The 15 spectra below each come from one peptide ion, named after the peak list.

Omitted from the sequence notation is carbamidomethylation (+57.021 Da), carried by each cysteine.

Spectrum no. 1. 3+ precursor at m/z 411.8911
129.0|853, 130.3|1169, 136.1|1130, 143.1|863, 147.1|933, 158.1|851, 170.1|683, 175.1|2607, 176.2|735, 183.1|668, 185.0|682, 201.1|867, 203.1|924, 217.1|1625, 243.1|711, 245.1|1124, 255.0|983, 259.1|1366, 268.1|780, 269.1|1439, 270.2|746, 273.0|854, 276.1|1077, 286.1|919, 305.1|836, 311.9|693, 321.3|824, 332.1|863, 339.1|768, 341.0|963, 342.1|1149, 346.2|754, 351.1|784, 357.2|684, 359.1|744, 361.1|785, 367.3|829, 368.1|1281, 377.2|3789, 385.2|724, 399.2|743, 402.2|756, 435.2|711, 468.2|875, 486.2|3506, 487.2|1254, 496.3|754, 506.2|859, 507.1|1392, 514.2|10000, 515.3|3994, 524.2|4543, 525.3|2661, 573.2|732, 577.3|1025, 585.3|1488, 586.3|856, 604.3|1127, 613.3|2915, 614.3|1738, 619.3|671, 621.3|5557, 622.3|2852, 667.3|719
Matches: {"ERVEVPFTTR": "99%"}
Calculated mass: 1232.6513 Da | Bonds covered: 8 of 9
Labelled peaks: 158.1 is y1-NH3+ | 175.1 is y1+ | 259.1 is y2-NH3+ | 268.1 is b2-H2O+ | 269.1 is b2-NH3+ | 276.1 is y2+ | 286.1 is b2+ | 357.2 is a3+ | 359.1 is y3-H2O+ | 377.2 is y3+ | 385.2 is b3+ | 486.2 is a4+ | 514.2 is b4+ | 515.3 is b4+ isotope | 524.2 is y4+ | 613.3 is b5+ | 621.3 is y5+ | 622.3 is y5+ isotope

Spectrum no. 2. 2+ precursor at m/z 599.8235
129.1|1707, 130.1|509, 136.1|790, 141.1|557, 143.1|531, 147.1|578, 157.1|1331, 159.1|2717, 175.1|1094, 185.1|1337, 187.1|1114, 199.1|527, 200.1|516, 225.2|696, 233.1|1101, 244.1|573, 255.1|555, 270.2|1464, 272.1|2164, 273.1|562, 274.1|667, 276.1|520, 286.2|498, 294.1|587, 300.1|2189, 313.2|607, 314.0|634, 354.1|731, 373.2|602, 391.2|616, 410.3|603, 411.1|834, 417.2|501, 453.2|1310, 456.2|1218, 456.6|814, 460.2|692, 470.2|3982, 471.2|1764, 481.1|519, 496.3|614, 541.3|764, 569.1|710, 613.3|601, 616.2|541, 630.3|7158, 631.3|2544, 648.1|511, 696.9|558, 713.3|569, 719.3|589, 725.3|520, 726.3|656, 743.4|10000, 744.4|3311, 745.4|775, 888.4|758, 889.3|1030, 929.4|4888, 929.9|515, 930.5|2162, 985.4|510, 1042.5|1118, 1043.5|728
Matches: {"GVLWICPPTR": "99%"}
Calculated mass: 1197.6328 Da | Bonds covered: 8 of 9
Labelled peaks: 129.1 is a2+ | 157.1 is b2+ | 159.1 is imm W | 175.1 is y1+ | 270.2 is b3+ | 276.1 is y2+ | 373.2 is y3+ | 453.2 is y4-NH3+ | 456.2 is b4+ | 470.2 is y4+ | 541.3 is a5+ | 613.3 is y5-NH3+ | 630.3 is y5+ | 631.3 is y5+ isotope | 725.3 is y6-H2O+ | 726.3 is y6-NH3+ | 743.4 is y6+ | 744.4 is y6+ isotope | 929.4 is y7+ | 1042.5 is y8+ | 1043.5 is y8+ isotope

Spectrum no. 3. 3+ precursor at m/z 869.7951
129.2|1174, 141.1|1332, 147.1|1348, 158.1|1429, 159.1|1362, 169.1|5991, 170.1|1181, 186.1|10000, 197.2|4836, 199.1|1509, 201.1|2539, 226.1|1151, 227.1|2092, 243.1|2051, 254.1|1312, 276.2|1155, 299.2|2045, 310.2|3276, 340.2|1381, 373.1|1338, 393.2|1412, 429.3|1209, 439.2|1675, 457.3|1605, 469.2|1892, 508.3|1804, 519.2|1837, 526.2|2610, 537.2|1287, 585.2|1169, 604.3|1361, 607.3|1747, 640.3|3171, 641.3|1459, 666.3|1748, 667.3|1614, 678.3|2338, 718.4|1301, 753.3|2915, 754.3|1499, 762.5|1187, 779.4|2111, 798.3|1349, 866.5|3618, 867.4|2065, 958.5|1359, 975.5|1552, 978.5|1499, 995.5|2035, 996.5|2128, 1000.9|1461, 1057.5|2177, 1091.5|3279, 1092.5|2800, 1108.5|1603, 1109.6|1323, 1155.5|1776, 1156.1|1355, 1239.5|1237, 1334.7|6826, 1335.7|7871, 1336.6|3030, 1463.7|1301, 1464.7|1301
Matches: {"ANLPVIFFNKEPELELLNSYEK": "99%"}
Calculated mass: 2606.3632 Da | Bonds covered: 15 of 21
Labelled peaks: 129.2 is y1-H2O+ | 147.1 is y1+ | 158.1 is a2+ | 169.1 is b2-NH3+ | 186.1 is b2+ | 276.2 is y2+ | 299.2 is b3+ | 439.2 is y3+ | 526.2 is y4+ | 640.3 is y5+ | 641.3 is y5+ isotope | 753.3 is y6+ | 754.3 is y6+ isotope | 866.5 is y7+ | 867.4 is y7+ isotope | 975.5 is b17-H2O++ | 978.5 is y8-NH3+ | 995.5 is y8+ | 1000.9 is y16++ | 1057.5 is y17++ | 1108.5 is y9+ | 1109.6 is y9+ isotope | 1155.5 is y19++ | 1334.7 is y11+ | 1463.7 is y12+ | 1464.7 is y12+ isotope

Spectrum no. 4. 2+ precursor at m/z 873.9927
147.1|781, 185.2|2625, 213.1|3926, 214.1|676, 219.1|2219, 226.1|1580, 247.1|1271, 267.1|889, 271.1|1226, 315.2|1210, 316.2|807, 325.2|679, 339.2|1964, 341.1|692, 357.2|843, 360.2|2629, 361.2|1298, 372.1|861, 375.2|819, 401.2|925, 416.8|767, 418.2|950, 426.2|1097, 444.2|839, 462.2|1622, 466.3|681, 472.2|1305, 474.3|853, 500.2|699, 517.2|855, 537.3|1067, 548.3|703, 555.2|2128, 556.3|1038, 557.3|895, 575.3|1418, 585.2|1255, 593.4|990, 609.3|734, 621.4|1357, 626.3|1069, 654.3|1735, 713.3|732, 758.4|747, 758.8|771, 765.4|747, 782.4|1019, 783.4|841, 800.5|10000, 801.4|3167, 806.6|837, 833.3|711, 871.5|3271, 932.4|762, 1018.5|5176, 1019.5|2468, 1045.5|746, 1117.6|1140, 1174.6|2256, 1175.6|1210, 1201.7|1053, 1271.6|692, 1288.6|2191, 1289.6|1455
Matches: {"LVFVNGVFAPQLSEVK": "99%"}
Calculated mass: 1745.9716 Da | Bonds covered: 12 of 15
Labelled peaks: 147.1 is y1+ | 185.2 is a2+ | 213.1 is b2+ | 357.2 is y3-H2O+ | 360.2 is b3+ | 375.2 is y3+ | 444.2 is y4-H2O+ | 462.2 is y4+ | 555.2 is b5-H2O+ | 575.3 is y5+ | 782.4 is y7-H2O+ | 800.5 is y7+ | 801.4 is y7+ isotope | 871.5 is y8+ | 1018.5 is y9+ | 1019.5 is y9+ isotope | 1117.6 is y10+ | 1174.6 is y11+ | 1175.6 is y11+ isotope | 1271.6 is y12-NH3+ | 1288.6 is y12+ | 1289.6 is y12+ isotope

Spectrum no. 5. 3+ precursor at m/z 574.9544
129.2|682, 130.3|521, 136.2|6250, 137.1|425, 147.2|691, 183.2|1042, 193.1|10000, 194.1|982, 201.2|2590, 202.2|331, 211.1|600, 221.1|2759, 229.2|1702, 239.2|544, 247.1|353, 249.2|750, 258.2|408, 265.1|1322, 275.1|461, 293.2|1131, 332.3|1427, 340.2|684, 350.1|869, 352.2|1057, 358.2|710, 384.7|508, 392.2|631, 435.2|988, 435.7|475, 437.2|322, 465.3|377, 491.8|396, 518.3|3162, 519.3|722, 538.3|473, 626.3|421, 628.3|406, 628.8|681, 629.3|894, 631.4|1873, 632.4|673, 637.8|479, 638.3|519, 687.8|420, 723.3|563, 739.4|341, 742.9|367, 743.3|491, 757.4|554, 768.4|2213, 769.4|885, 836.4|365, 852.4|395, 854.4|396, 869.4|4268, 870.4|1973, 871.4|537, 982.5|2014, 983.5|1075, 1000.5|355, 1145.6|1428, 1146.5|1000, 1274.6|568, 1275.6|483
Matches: {"GYEVEYITHLWGQK": "99%"}
Calculated mass: 1721.8413 Da | Bonds covered: 12 of 13
Labelled peaks: 136.2 is imm Y | 147.2 is y1+ | 193.1 is a2+ | 221.1 is b2+ | 258.2 is y2-NH3+ | 275.1 is y2+ | 332.3 is y3+ | 350.1 is b3+ | 384.7 is y6++ | 435.2 is y7++ | 491.8 is y8++ | 518.3 is y4+ | 519.3 is y4+ isotope | 628.8 is y10-H2O++ | 631.4 is y5+ | 632.4 is y5+ isotope | 637.8 is y10++ | 723.3 is b6-H2O+ | 742.9 is y12-H2O++ | 768.4 is y6+ | 769.4 is y6+ isotope | 836.4 is b7-H2O+ | 852.4 is y7-NH3+ | 854.4 is b7+ | 869.4 is y7+ | 870.4 is y7+ isotope | 982.5 is y8+ | 983.5 is y8+ isotope | 1145.6 is y9+ | 1146.5 is y9+ isotope | 1274.6 is y10+ | 1275.6 is y10+ isotope

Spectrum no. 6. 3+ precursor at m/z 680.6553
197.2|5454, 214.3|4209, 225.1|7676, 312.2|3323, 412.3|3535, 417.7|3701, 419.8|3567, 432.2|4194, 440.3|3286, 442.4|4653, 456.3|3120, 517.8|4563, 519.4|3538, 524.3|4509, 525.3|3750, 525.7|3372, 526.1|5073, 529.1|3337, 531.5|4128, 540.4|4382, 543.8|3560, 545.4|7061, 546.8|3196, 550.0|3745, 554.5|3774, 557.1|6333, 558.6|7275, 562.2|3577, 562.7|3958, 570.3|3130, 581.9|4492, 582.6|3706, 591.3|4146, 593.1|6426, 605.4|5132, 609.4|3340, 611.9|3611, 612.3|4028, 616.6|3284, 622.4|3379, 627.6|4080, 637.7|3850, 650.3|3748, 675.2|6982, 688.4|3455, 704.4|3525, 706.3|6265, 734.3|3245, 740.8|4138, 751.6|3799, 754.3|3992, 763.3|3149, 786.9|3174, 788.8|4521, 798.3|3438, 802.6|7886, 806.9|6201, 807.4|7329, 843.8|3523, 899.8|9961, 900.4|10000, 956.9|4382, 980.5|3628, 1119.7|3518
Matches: {"QLGESDSDYDKEKLQER": "99%"}
Calculated mass: 2038.9443 Da | Bonds covered: 8 of 16
Labelled peaks: 214.3 is a2+ | 432.2 is y3+ | 545.4 is y4+ | 706.3 is y11++ | 763.3 is y12++ | 802.6 is y6+ | 806.9 is y13++ | 899.8 is y15++ | 956.9 is y16++

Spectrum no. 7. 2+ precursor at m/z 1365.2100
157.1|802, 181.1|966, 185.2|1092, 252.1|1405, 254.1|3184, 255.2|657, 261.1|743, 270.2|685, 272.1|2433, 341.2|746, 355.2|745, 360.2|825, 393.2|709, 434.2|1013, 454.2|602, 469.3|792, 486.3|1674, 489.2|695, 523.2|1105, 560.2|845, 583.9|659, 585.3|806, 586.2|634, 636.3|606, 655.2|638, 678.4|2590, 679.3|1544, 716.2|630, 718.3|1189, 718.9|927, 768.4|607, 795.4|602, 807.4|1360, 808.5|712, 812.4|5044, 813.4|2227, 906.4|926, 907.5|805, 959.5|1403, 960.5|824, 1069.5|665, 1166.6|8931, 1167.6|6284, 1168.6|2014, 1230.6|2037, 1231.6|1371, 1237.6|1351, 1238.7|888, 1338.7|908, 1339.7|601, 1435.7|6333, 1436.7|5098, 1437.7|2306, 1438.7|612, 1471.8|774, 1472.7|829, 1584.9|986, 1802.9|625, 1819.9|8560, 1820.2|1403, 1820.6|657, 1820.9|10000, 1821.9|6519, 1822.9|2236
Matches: {"ATNSNDSINEVIQLGTLFPQTPITR": "90%"}
Calculated mass: 2728.4032 Da | Bonds covered: 6 of 24
Labelled peaks: 157.1 is y1-H2O+ | 270.2 is b3-NH3+ | 469.3 is y4-NH3+ | 486.3 is y4+ | 585.3 is b6-H2O+ | 795.4 is y7-NH3+ | 812.4 is y7+ | 813.4 is y7+ isotope | 959.5 is y8+ | 960.5 is y8+ isotope | 1230.6 is y11+ | 1231.6 is y11+ isotope | 1471.8 is y13+ | 1472.7 is y13+ isotope | 1584.9 is y14+

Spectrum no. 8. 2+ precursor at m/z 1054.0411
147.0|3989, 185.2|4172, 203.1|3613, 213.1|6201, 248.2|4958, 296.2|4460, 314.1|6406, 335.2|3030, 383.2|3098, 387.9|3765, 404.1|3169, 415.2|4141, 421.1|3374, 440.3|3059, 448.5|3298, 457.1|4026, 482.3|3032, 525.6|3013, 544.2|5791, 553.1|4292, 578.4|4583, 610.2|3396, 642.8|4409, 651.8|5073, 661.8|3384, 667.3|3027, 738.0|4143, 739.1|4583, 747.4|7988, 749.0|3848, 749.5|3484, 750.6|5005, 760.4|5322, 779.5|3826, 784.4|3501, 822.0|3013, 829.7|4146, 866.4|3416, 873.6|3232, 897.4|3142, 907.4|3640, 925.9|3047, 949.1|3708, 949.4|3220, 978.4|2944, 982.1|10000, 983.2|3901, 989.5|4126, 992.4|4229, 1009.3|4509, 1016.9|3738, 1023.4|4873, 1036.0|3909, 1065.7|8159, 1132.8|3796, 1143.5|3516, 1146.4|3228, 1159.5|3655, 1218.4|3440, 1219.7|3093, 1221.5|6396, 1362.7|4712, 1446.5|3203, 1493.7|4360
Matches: {"IVTTEAPIHSSNVM[+15.9949]LYSTK": "99%"}
Calculated mass: 2106.0667 Da | Bonds covered: 7 of 18
Labelled peaks: 147.0 is y1+ | 185.2 is a2+ | 213.1 is b2+ | 248.2 is y2+ | 314.1 is b3+ | 335.2 is y3+ | 415.2 is b4+ | 544.2 is b5+ | 897.4 is y16++

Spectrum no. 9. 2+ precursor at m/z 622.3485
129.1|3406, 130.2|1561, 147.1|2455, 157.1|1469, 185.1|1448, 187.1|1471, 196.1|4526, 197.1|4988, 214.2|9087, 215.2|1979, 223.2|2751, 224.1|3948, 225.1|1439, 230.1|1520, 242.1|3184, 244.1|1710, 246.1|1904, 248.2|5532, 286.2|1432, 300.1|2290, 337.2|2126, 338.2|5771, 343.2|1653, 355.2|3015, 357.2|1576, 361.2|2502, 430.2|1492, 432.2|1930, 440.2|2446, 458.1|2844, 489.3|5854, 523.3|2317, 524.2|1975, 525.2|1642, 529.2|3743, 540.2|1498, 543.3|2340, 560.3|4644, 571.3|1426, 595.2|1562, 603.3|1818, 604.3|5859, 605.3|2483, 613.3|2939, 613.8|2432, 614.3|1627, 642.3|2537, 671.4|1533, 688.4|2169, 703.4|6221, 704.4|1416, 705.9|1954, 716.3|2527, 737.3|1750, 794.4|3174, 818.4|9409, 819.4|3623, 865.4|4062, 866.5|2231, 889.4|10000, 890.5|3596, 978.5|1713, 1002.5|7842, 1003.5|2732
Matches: {"QLHKAEYKAR": "90%"}
Calculated mass: 1242.6833 Da | Bonds covered: 4 of 9
Labelled peaks: 157.1 is y1-H2O+ | 214.2 is a2+ | 224.1 is b2-H2O+ | 242.1 is b2+ | 246.1 is y2+ | 357.2 is y3-NH3+ | 361.2 is b3-H2O+ | 489.3 is b4-H2O+ | 560.3 is b5-H2O+ | 613.3 is parent-H2O++ | 737.3 is y6+ | 865.4 is y7+ | 866.5 is y7+ isotope | 1002.5 is y8+ | 1003.5 is y8+ isotope

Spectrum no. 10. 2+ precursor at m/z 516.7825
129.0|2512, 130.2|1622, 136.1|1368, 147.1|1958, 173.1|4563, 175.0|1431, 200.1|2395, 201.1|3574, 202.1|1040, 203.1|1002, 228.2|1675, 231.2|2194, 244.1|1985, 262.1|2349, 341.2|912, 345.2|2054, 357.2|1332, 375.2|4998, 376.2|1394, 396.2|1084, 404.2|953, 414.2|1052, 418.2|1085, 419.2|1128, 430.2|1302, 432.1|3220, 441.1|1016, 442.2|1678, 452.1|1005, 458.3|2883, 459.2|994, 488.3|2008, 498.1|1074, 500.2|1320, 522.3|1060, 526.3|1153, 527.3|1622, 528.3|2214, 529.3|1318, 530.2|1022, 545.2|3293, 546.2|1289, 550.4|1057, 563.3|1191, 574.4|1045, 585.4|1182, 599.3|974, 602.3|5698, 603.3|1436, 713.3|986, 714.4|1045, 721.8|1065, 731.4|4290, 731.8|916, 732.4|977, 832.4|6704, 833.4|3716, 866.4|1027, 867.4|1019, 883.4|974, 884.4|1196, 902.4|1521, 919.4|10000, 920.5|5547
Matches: {"ISTENIIDK": "99%"}
Calculated mass: 1031.5499 Da | Bonds covered: 8 of 8
Labelled peaks: 147.1 is y1+ | 173.1 is a2+ | 201.1 is b2+ | 244.1 is y2-H2O+ | 262.1 is y2+ | 357.2 is y3-H2O+ or y6-H2O++ | 375.2 is y3+ | 376.2 is y3+ isotope | 488.3 is y4+ | 527.3 is b5-H2O+ | 545.2 is b5+ | 546.2 is b5+ isotope | 602.3 is y5+ | 603.3 is y5+ isotope | 713.3 is y6-H2O+ | 714.4 is y6-NH3+ | 731.4 is y6+ | 832.4 is y7+ | 833.4 is y7+ isotope | 919.4 is y8+ | 920.5 is y8+ isotope

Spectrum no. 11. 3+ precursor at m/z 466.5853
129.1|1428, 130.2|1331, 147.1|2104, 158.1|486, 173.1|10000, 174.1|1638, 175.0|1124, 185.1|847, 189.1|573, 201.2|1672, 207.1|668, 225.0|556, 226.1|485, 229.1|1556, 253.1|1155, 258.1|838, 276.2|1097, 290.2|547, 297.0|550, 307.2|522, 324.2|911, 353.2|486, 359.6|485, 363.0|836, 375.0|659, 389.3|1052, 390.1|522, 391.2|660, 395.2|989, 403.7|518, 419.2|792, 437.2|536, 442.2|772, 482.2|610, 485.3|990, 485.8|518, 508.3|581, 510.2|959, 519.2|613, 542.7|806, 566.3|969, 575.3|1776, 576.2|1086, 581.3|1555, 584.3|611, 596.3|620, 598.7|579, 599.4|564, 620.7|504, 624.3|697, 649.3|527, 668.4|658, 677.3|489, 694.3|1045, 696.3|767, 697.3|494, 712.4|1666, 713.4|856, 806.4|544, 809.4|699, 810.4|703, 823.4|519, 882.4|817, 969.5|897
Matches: {"SLLDSGIHWLEK": "99%"}
Calculated mass: 1396.7351 Da | Bonds covered: 9 of 11
Labelled peaks: 129.1 is y1-H2O+ | 147.1 is y1+ | 173.1 is a2+ | 201.2 is b2+ | 258.1 is y2-H2O+ | 276.2 is y2+ | 324.2 is y8+++ | 389.3 is y3+ | 485.3 is y8++ | 542.7 is y9++ | 575.3 is y4+ | 599.4 is y10++ | 668.4 is b7-H2O+ | 694.3 is y5-H2O+ | 712.4 is y5+ | 713.4 is y5+ isotope | 823.4 is b8+ | 882.4 is y7+ | 969.5 is y8+

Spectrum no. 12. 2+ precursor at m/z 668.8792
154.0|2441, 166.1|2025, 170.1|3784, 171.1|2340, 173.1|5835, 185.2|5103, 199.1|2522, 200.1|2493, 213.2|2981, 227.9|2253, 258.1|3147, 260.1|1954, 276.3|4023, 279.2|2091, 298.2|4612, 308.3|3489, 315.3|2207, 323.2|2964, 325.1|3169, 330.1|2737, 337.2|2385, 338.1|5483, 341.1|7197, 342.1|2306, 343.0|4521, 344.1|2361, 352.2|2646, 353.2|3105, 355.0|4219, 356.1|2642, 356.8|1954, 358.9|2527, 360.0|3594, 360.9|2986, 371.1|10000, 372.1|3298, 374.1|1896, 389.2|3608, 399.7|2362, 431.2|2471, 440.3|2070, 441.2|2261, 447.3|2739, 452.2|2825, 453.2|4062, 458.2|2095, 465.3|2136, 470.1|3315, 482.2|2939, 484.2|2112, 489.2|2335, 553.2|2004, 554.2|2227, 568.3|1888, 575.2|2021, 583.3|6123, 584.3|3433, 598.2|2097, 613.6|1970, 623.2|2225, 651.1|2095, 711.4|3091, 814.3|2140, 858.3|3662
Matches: {"LEQLVQFLSIF": "90%"}
Calculated mass: 1335.7438 Da | Bonds covered: 7 of 10
Labelled peaks: 166.1 is y1+ | 279.2 is y2+ | 343.0 is a3+ | 353.2 is b3-H2O+ | 371.1 is b3+ | 372.1 is b3+ isotope | 484.2 is b4+ | 583.3 is b5+ | 711.4 is b6+ | 858.3 is b7+

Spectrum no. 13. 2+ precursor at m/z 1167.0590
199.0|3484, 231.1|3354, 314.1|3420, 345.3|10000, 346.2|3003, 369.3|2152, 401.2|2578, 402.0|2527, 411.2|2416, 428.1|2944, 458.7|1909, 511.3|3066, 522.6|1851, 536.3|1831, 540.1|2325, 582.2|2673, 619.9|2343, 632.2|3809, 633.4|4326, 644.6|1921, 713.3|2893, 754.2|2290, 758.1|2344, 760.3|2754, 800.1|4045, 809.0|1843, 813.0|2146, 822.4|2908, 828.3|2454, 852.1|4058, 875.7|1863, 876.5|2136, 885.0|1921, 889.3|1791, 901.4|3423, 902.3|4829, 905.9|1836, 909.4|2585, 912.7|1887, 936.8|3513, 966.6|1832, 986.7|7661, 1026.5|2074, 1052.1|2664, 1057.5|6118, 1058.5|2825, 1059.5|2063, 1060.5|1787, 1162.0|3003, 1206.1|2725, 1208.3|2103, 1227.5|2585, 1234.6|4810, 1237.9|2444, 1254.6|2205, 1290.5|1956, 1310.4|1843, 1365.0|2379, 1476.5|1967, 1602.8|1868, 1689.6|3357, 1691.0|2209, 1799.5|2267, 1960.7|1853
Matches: {"TETNPTSDTSNQPSIQSSLPTK": "90%"}
Calculated mass: 2332.1030 Da | Bonds covered: 7 of 21
Labelled peaks: 231.1 is b2+ | 314.1 is b3-H2O+ | 345.3 is y3+ | 428.1 is b4-H2O+ | 632.2 is y6+ | 713.3 is b7-H2O+ | 760.3 is y7+ | 828.3 is b8-H2O+ | 1052.1 is y20++ | 1057.5 is y10+ | 1058.5 is y10+ isotope | 1602.8 is y15+ | 1689.6 is y16+

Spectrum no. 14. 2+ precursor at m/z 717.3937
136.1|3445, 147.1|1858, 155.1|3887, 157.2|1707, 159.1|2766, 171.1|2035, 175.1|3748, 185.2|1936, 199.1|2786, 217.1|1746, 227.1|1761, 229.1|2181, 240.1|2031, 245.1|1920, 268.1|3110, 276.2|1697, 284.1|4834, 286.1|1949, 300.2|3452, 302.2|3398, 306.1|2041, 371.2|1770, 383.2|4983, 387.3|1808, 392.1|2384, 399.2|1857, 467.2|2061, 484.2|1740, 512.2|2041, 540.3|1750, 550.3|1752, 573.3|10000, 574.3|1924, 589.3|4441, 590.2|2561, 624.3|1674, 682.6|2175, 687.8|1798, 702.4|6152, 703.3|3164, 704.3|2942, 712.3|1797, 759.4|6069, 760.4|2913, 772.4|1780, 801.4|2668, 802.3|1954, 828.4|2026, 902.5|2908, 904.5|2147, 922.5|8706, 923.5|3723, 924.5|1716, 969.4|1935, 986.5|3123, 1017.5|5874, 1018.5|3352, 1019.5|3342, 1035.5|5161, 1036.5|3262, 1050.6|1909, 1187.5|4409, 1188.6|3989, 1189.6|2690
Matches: {"LGEVLYWPVTTR": "99%"}
Calculated mass: 1432.7715 Da | Bonds covered: 8 of 11
Labelled peaks: 136.1 is imm Y | 157.2 is y1-H2O+ | 159.1 is imm W | 171.1 is b2+ | 175.1 is y1+ | 276.2 is y2+ | 300.2 is b3+ | 371.2 is a4+ or y6-H2O++ | 399.2 is b4+ | 512.2 is b5+ | 573.3 is y5+ | 574.3 is y5+ isotope | 759.4 is y6+ | 760.4 is y6+ isotope | 904.5 is y7-H2O+ | 922.5 is y7+ | 923.5 is y7+ isotope | 1035.5 is y8+ | 1036.5 is y8+ isotope

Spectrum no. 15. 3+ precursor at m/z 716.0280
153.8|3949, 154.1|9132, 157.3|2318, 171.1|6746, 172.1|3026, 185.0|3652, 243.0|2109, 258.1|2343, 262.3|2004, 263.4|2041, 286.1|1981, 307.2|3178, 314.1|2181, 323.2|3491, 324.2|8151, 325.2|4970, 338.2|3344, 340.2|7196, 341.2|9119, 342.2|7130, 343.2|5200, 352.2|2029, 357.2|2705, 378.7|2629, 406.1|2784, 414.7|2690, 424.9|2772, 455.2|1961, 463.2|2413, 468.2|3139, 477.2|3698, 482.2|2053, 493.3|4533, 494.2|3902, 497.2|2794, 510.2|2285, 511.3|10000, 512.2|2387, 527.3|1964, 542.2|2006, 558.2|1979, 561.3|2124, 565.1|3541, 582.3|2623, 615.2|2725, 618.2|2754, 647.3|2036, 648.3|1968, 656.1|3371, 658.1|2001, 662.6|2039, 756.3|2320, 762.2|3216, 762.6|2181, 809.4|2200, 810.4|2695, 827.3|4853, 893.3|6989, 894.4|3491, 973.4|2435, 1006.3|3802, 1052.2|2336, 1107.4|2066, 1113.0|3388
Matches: {"QADAVLSAALEAIMDAVASGDK": "90%"}
Calculated mass: 2145.0623 Da | Bonds covered: 9 of 21
Labelled peaks: 243.0 is b5++ | 324.2 is y7++ | 378.7 is b8++ | 406.1 is y4+ | 477.2 is y5+ | 558.2 is y6-H2O+ | 618.2 is b13-H2O++ | 647.3 is y7+ | 756.3 is b8+ | 762.2 is y8+ | 809.4 is b9-H2O+ | 810.4 is b9-NH3+ | 827.3 is b9+ | 893.3 is y9+ | 894.4 is y9+ isotope | 1006.3 is y10+

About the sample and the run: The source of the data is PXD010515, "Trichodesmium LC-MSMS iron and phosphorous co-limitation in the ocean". Sample origin: Trichodesmium erythraeum IMS101. Recorded for this sample: strain: IMS101. Proteolytic enzyme: trypsin. Tandem mass spectra were obtained on Orbitrap Fusion. Expect fragment mass errors of up to 0.5 m/z.